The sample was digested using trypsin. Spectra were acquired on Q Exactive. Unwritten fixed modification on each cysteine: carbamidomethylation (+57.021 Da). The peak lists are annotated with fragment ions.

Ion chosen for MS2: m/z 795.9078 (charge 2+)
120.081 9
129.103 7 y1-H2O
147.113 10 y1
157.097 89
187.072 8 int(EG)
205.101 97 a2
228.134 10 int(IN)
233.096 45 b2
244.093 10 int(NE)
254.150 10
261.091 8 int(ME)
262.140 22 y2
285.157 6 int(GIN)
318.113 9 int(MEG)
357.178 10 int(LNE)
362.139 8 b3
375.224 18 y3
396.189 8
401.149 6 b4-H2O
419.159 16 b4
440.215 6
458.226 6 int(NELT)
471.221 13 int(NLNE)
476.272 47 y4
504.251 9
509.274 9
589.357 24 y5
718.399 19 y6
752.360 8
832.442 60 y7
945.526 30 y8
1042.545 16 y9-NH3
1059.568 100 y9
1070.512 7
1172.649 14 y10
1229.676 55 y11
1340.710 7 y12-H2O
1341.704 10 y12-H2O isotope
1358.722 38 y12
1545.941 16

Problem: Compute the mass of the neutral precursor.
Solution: The neutral mass is 1589.801 Da, from (m/z − 1.00728) × 2.

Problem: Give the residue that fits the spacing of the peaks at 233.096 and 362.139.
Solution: gap=129.043; residue=glutamate (E); residue mass=129.043

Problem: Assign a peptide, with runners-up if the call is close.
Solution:
  TMEGINLNELTLDK | confident, 99%

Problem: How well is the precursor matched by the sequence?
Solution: By calculation the m/z is 795.9058, which means an error of +2.5 ppm.

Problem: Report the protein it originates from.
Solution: Arginine deiminase (arcA, A0AAE6IX00, Treponema phagedenis), residues 122 to 135.

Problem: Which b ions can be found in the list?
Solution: b2, b3 and b4.

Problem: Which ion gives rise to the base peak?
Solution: At m/z 1059.568 the ion is y9, which denotes the last 9 residues (NLNELTLDK), charge 1+.